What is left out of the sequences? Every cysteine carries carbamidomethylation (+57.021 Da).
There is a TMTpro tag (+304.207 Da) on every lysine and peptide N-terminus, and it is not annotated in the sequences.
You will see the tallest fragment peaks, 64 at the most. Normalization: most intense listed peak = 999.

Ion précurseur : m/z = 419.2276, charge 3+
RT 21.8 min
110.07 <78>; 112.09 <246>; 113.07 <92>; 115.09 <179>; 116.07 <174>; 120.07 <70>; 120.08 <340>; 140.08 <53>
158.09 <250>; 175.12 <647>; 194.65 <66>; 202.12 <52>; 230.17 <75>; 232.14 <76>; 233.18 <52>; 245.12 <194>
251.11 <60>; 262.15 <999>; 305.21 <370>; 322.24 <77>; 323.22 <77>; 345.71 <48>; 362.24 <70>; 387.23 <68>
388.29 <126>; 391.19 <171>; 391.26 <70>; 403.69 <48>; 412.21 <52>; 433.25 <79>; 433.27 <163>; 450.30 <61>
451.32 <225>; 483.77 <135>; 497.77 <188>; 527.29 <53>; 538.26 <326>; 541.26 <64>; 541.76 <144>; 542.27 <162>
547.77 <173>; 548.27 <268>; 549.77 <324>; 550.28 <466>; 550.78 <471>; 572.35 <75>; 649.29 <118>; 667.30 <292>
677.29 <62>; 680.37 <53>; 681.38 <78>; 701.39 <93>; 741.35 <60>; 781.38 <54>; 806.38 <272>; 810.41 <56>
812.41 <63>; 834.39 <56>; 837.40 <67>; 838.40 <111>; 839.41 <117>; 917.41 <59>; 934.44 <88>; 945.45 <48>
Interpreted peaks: {"175.12": "y(1)", "262.15": "y(2)", "391.19": "y(3)", "538.26": "y(4)", "667.30": "y(5)", "412.21": "y(6)²⁺", "433.27": "b(1)", "433.25": "b(4)²⁺", "497.77": "b(5)²⁺", "158.09": "y(1)-NH3", "245.12": "y(2)-NH3", "649.29": "y(5)-H2O", "806.38": "y(6)-NH3", "403.69": "y(6)-NH3²⁺", "572.35": "b(2)-NH3", "701.39": "b(3)-NH3", "112.09": "immonium R-NH3", "120.08": "immonium F", "305.21": "whole tag"}
Match: QREFESR - confident, 99%
Mass error: -2.5 ppm
From protein: Prelamin-A/C (LMNA, P02545)
Organism: Homo sapiens
Measured neutral mass: 1254.661 Da
Residues whose order the peaks leave open: none

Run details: In terms of species, the sample is from Homo sapiens. Protease used: trypsin. Peptides were fragmented with HCD and the spectra were recorded on Orbitrap Exploris 480.